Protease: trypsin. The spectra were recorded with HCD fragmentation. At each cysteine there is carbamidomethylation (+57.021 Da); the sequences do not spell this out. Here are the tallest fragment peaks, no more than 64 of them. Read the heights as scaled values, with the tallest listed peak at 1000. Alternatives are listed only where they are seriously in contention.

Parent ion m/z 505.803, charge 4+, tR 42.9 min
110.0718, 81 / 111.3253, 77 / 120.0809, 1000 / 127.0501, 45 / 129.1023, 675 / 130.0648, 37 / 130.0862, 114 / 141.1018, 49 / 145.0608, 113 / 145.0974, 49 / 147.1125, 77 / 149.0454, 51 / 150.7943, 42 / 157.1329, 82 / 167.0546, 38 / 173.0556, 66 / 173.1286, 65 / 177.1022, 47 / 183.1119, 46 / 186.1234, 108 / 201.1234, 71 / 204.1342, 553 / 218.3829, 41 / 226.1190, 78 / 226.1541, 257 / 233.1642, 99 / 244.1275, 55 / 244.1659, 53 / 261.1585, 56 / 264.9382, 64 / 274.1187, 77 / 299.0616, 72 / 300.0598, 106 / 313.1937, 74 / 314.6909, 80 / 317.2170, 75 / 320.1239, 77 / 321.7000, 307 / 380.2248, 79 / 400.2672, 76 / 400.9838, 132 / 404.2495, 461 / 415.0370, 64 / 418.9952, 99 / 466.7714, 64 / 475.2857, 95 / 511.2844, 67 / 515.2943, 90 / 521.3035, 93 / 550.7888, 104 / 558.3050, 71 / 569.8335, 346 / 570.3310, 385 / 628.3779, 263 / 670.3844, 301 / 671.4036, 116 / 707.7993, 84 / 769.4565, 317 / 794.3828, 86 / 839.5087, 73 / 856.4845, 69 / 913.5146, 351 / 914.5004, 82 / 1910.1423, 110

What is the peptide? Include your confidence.
GTIREIVLPKGLDLDRPK
Match confidence: very likely
Lower-ranked matches: GSIREIILPKGLDLDRPK, long shot

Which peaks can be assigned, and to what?
129.1023 [y1-H2O], 570.3310 [y10++ iso1], 913.5146 [y8], 569.8335 [y10++], 769.4565 [b7], 670.3844 [b6], 628.3779 [y5], 226.1541 [y2-H2O], 130.0862 [y1-NH3], 521.3035 [y9++], 515.2943 [y4], 314.6909 [y5++], 380.2248 [y10+++], 147.1125 [y1], 400.2672 [y3], 856.4845 [y7], 511.2844 [int. PKGLD], 244.1659 [y2]

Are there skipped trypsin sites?
2 missed, following R4 and K10.

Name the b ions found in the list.
b6 and b7.

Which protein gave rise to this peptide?
Ventral anterior homeobox 2 (VAX2, Q9UIW0), residues 86 to 103.

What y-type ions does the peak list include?
y1, y2, y3, y4, y5, y7, y8, y9 and y10.